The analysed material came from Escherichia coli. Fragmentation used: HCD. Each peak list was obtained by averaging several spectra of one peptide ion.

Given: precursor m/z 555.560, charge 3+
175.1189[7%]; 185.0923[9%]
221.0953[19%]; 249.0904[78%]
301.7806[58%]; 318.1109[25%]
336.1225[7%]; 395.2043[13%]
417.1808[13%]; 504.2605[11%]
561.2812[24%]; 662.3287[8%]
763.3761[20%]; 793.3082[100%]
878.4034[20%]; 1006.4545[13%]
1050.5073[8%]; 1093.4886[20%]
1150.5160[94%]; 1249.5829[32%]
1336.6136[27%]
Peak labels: 175.1189: y1 +R, 504.2605: y4 +PMT, 561.2812: y5 +G, 662.3287: y6 +T, 763.3761: y7 +T, 878.4034: y8 +D, 1006.4545: y9 +Q, 1093.4886: y10 +S, 1150.5160: y11 +G, 1249.5829: y12 +V, 249.0904: b2 +M[Oxidation]T, 185.0923: b2-CH4SO, 318.1109: b3-H3PO4, 417.1808: b4-H3PO4, 221.0953: a2
Hits:
  M[Oxidation]TS[Phospho]VGSQDTTGPMTR: 45%
  M[Oxidation]TSVGS[Phospho]QDTTGPMTR: 30%
  M[Oxidation]T[Phospho]SVGSQDTTGPMTR: 25%
The doubt is over which residue is modified.